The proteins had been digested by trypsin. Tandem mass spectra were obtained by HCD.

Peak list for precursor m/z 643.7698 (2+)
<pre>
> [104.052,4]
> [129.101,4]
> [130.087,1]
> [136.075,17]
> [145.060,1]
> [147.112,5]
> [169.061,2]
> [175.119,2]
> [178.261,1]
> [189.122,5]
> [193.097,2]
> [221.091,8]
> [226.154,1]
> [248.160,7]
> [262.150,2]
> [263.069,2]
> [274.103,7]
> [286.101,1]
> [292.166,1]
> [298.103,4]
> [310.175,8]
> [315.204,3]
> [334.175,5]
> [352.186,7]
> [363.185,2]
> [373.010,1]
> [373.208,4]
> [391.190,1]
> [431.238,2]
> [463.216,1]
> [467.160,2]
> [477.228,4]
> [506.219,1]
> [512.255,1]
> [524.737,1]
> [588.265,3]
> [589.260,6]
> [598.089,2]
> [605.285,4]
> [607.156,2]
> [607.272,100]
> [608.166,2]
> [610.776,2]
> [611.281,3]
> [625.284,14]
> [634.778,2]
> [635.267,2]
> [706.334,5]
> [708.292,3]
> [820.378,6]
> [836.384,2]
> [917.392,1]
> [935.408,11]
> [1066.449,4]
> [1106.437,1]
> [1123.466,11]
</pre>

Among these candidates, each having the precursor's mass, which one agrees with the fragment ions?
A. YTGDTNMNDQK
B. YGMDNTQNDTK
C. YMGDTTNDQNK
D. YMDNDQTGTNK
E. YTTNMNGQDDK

B, i.e. YGMDNTQNDTK. Tally of matched b and y ions: 2 for A, 12 for B, 5 for C, 2 for D and 2 for E.

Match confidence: firm, 99%
Assigned peaks: 104.052 -> Imm-M, 129.101 -> y1-H2O, 130.087 -> y1-NH3, 136.075 -> Imm-Y, 147.112 -> y1, 193.097 -> a2, 221.091 -> b2, 248.160 -> y2, 363.185 -> y3, 467.160 -> b4, 477.228 -> y4, 588.265 -> y5-NH3, 605.285 -> y5, 706.334 -> y6, 820.378 -> y7, 917.392 -> y8-H2O, 935.408 -> y8, 1066.449 -> y9, 1106.437 -> y10-NH3, 1123.466 -> y10